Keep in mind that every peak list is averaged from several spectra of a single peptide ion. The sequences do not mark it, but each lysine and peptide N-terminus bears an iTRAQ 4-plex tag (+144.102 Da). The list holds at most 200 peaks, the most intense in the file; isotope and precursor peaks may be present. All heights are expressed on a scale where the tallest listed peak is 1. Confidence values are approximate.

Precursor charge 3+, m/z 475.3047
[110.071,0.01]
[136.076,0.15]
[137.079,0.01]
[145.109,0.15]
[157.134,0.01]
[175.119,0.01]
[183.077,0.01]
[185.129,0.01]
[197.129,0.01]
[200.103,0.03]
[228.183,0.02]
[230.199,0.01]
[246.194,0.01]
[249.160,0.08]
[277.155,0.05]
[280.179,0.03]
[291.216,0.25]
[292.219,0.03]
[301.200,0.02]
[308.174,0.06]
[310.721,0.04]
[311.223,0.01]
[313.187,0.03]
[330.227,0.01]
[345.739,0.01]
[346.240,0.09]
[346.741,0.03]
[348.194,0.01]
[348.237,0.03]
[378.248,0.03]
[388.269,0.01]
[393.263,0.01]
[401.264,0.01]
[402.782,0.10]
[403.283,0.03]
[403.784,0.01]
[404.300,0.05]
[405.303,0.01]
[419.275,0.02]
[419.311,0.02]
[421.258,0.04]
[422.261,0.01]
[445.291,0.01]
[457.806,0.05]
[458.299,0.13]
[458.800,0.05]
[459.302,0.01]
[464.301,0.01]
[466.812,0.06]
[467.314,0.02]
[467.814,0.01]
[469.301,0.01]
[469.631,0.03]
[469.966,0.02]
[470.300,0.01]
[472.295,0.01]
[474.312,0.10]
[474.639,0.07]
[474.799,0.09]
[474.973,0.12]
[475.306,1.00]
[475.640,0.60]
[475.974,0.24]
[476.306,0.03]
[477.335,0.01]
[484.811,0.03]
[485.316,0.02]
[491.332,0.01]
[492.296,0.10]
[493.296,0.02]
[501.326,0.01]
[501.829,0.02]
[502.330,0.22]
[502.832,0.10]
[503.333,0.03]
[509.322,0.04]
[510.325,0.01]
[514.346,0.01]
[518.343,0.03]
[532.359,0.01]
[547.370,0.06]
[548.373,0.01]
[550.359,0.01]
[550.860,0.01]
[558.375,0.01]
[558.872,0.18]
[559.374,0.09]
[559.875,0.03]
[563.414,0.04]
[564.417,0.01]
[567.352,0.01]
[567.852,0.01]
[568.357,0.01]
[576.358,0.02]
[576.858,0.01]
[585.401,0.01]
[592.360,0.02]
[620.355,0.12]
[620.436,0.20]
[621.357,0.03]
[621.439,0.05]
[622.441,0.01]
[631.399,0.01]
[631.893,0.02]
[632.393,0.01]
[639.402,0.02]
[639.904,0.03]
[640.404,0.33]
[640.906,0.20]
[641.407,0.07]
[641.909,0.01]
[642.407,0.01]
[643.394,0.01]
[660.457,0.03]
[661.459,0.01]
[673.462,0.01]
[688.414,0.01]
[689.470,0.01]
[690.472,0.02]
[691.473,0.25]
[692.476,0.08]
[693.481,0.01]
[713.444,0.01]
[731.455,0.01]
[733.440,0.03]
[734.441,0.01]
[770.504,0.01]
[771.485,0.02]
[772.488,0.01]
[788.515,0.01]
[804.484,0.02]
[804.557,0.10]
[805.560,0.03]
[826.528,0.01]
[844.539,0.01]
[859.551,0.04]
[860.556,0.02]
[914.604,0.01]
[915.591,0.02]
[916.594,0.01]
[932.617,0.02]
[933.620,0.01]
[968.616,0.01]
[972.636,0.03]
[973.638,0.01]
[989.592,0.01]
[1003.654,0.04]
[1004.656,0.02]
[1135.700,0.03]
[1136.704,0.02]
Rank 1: YLAQLAGKK
Est. probability: 99%
Alternatives: none
Formula: C58[13C]9H114N15[15N]3O15
Share of listed intensity explained: 71%
Backbone bonds with an ion: 8 of 8
Protein match: Enolase (ENO, Q8IJN7)
Location: 139-147
Protein's organism: Plasmodium falciparum
Peak identities: 136.08 immonium Y; 137.08 immonium Y 13C; 145.11 whole tag; 157.13 int. LA-CO; 185.13 int. LA; 200.10 int. AQ; 280.18 a1; 291.22 y1; 292.22 y1 13C; 308.17 b1; 310.72 y3++; 311.22 y3++ 13C; 313.19 int. LAQ; 330.23 int. GK; 346.24 y4++; 346.74 y4++ 13C; 393.26 a2; 401.26 int. AGK; 402.78 y5++; 403.28 y5++ 13C; 403.78 y5++ 13C2; 421.26 b2; 422.26 b2 13C; 458.30 y6-NH3++; 458.80 y6-NH3++ 13C; 459.30 y6-NH3++ 13C2; 464.30 a3; 466.81 y6++; 467.31 y6++ 13C; 467.81 y6++ 13C2; 469.30 p-H2O+++; 469.63 p-NH3+++; 469.97 p-NH3+++ 13C; 470.30 p-NH3+++ 13C2; 475.31 p+++; 475.64 p+++ 13C; 475.97 p+++ 13C2; 476.31 p+++ 13C3; 492.30 b3; 493.30 b3 13C; 502.33 y7++; 502.83 y7++ 13C; 503.33 y7++ 13C2; 514.35 int. LAGK; 550.36 y8-NH3++; 550.86 y8-NH3++ 13C; 558.87 y8++; 559.37 y8++ 13C; 559.88 y8++ 13C2; 563.41 y2; 564.42 y2 13C; 567.35 b8++; 567.85 b8++ 13C; 568.36 b8++ 13C2; 592.36 a4; 620.36 b4; 620.44 y3; 621.36 b4 13C; 621.44 y3 13C; 622.44 y3 13C2; 673.46 y4-H2O; 691.47 y4; 692.48 y4 13C; 693.48 y4 13C2; 733.44 b5; 734.44 b5 13C; 804.48 b6; 804.56 y5; 805.56 y5 13C; 915.59 y6-NH3; 916.59 y6-NH3 13C; 932.62 y6; 933.62 y6 13C; 1003.65 y7; 1004.66 y7 13C

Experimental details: Organism: Plasmodium falciparum. The fragmentation method was HCD.